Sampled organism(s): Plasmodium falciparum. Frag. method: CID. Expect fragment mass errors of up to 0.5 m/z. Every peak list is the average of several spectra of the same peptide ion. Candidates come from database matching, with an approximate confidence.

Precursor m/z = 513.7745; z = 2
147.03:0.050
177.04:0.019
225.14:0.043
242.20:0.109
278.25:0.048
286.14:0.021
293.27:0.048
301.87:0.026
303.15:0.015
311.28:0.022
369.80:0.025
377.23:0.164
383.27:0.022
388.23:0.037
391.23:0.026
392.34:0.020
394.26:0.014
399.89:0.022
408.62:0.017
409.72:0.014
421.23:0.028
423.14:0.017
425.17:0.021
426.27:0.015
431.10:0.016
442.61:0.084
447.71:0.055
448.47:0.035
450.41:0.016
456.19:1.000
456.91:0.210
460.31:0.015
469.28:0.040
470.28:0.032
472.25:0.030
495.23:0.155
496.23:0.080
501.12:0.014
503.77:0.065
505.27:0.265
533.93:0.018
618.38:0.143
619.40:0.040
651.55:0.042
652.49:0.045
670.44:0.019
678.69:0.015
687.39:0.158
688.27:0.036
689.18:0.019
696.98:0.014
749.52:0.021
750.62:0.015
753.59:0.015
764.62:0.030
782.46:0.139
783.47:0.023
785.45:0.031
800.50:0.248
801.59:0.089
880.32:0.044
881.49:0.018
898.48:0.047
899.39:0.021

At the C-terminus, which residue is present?
Lysine, symbol K.

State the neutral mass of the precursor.
1025.534 Da [(m/z − 1.00728) × 2].

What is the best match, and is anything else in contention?
KLS(ph)LNLMK [0.99]

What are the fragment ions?
y1 147.03, y2 278.25, y5 618.38, y6 785.45, y7 898.48, b2 242.20, b6 749.52, y6-98 687.39, y7-98 800.50, b2-17 225.14, b3-98 311.28, b6-98 651.55, b7-98 782.46, y6-98 isotope 688.27, b7-98 isotope 783.47, y7-98 isotope 801.59, y7 isotope 899.39